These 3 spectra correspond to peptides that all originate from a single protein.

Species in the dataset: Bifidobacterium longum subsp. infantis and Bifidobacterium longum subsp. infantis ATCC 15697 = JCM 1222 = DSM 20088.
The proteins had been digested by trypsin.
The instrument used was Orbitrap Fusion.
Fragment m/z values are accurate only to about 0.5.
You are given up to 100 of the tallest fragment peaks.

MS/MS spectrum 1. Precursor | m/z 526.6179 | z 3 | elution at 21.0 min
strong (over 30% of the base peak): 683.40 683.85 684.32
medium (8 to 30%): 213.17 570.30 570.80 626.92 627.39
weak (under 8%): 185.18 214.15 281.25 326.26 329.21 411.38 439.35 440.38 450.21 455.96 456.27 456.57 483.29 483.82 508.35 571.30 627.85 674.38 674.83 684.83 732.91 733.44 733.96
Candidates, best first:
1. IVILSSAQGDHQPGR	confident, 99%
Ions assigned:
m/z 683.40: y13^2
m/z 626.92: y12^2
m/z 570.30: y11^2
m/z 213.17: b2
m/z 185.18: a2
m/z 455.96: y13^3
m/z 326.26: b3
m/z 439.35: b4
m/z 732.91: y14^2
m/z 483.29: y9^2
m/z 440.38: b4+i
m/z 329.21: y3

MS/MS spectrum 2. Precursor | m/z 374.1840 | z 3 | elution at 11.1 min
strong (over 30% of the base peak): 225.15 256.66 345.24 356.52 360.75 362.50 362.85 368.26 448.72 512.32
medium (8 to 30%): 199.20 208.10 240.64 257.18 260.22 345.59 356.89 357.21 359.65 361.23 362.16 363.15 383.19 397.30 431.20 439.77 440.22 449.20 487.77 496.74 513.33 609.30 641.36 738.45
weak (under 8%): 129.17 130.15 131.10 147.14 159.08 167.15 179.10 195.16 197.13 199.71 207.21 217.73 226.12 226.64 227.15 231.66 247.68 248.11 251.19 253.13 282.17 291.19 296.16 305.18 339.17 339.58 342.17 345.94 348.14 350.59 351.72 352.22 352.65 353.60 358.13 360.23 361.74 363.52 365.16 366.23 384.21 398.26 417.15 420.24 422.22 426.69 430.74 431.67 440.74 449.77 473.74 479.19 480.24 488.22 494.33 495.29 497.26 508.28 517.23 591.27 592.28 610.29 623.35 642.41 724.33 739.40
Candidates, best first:
1. SHGTPEDHLK	confident, 99%
Ions assigned:
m/z 362.50: b7^2
m/z 225.15: b2
m/z 368.26: prec-H2O^3
m/z 512.32: y4
m/z 345.24: y9^3
m/z 256.66: y4^2
m/z 448.72: y8^2
m/z 439.77: y8-H2O^2
m/z 383.19: b4
m/z 431.20: b8^2
m/z 738.45: y6
m/z 199.20: y3^2
m/z 609.30: b6
m/z 641.36: y5
m/z 397.30: y3
m/z 487.77: b9^2
m/z 240.64: b5^2
m/z 260.22: y2
m/z 513.33: y4+i
m/z 724.33: b7
m/z 282.17: b3
m/z 147.14: y1
m/z 739.40: y6+i
m/z 197.13: a2
m/z 384.21: b4+i
m/z 610.29: b6+i
m/z 494.33: y4-H2O
m/z 642.41: y5+i
m/z 398.26: y3+i

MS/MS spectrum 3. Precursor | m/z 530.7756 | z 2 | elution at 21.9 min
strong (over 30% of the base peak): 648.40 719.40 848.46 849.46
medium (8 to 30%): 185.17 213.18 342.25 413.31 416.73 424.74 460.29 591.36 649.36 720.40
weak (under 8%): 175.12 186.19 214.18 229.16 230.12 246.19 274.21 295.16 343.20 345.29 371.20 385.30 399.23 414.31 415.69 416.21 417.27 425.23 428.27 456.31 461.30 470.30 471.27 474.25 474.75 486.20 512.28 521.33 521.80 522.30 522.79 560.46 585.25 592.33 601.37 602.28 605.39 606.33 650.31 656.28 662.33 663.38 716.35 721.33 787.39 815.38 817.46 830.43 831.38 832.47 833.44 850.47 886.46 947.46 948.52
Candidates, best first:
1. LVEAGMDVAR	confident, 99%
Ions assigned:
m/z 848.46: y8
m/z 719.40: y7
m/z 849.46: y8+i
m/z 648.40: y6
m/z 213.18: b2
m/z 413.31: b4
m/z 185.17: a2
m/z 720.40: y7+i
m/z 342.25: b3
m/z 649.36: y6+i
m/z 460.29: y4
m/z 424.74: y8^2
m/z 591.36: y5
m/z 521.80: prec-H2O^2
m/z 246.19: y2
m/z 601.37: b6
m/z 470.30: b5
m/z 886.46: b9
m/z 345.29: y3
m/z 414.31: b4+i
m/z 474.25: y9^2
m/z 592.33: y5+i
m/z 229.16: y2-NH3
m/z 461.30: y4+i
m/z 175.12: y1
m/z 815.38: b8
m/z 716.35: b7
m/z 947.46: y9
m/z 602.28: b6+i
m/z 471.27: b5+i
m/z 948.52: y9+i

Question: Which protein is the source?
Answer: Pyruvate kinase (Blon_1745, B7GSZ0, Bifidobacterium longum).

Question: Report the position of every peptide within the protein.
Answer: LVEAGMDVAR (23-32), SHGTPEDHLK (36-45), IVILSSAQGDHQPGR (453-467).

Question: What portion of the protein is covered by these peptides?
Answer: Sequence coverage is 7% (35 of 480 residues).